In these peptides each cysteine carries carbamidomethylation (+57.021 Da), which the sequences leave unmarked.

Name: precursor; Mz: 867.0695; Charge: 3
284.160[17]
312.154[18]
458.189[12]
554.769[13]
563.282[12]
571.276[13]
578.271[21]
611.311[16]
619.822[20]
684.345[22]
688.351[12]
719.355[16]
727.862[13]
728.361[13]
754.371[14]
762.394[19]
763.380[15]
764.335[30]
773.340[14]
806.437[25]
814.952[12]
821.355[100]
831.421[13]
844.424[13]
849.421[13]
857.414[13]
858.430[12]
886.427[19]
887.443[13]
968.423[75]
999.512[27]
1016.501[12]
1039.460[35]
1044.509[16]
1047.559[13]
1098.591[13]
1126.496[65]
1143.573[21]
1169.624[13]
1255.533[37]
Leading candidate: (+42.01)-M(+15.99)DLSKPSTQANLESAFGGESMANR
Conf.: 0.80
Could also be: M(+15.99)DLSK(+42.01)PSTQANLESAFGGESMANR (prob. 0.10)
Observed mass: 2598.187 Da
Identified fragments for the leading candidate: 578.271 = y5, 764.335 = y7, 821.355 = y8, 968.423 = y9, 1039.460 = y10, 1126.496 = y11, 1255.533 = y12

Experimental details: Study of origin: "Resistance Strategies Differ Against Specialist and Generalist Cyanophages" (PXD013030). The sample: organism: Synechococcus; treatment: cyanophage infection. Proteins were cut into peptides with trypsin. The instrument in this experiment was Q Exactive; ions were fragmented by HCD.